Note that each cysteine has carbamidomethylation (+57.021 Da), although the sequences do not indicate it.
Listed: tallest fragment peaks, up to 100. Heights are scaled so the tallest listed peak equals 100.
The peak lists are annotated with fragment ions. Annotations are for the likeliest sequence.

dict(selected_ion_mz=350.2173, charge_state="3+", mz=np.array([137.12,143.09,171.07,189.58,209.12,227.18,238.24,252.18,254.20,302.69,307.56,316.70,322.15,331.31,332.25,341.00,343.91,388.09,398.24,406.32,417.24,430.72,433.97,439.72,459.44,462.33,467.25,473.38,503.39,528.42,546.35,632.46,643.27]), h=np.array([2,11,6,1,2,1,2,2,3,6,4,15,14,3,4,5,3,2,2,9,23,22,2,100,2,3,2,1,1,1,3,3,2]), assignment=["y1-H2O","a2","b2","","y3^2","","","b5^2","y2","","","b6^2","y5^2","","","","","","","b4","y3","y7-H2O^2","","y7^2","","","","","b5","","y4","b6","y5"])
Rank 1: GLK[Label:13C(6)15N(2)]VPEYVK[Label:13C(6)15N(2)]
Match confidence: firm, 99%
Formula: C37[13C]12H81N7[15N]4O13; Calculated monoisotopic mass: 1047.6299 Da; Precursor error: +0.1 ppm; Explained intensity: 83%; Bond coverage: 5 of 8; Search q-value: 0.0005; From protein: Aconitate hydratase A (acnA, P63433); Measured neutral mass: 1047.630 Da

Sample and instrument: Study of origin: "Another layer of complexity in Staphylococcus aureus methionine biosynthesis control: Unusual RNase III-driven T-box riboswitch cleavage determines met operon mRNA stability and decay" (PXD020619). The sample was taken from Staphylococcus aureus subsp. aureus str. Newman. The sample: strain: Newman; material: cells; medium: chemically defined medium without methionine; treatment: methionine addition after methionine deprivation; dose: 10 mM methionine. Protease for the digest: trypsin. Fragment tolerance: 0.5 m/z.